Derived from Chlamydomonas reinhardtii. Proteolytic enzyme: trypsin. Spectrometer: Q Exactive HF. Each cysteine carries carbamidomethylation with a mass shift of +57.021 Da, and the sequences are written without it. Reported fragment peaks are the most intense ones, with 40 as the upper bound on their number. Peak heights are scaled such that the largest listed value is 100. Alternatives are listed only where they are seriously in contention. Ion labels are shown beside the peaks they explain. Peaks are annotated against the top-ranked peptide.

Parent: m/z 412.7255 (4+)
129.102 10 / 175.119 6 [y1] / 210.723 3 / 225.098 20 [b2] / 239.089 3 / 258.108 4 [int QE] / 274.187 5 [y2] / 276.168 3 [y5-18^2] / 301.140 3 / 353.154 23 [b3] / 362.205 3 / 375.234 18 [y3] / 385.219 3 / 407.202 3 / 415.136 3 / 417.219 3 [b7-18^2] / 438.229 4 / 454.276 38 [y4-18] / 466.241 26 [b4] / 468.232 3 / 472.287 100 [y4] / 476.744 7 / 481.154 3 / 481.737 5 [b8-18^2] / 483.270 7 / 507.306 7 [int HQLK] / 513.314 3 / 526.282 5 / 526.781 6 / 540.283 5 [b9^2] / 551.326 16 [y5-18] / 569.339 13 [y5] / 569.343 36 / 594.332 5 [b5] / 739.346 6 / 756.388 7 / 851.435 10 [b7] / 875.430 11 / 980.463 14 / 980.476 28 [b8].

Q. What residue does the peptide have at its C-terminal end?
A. Arginine [R].

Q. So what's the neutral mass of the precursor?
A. 1646.873 Da = 4 × (m/z − 1.00728).

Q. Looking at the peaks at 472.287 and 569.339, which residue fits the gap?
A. With a residue mass of 97.053, proline (P) matches the gap of 97.052.

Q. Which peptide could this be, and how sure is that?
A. SHQLKQEEVPPTVR (confident)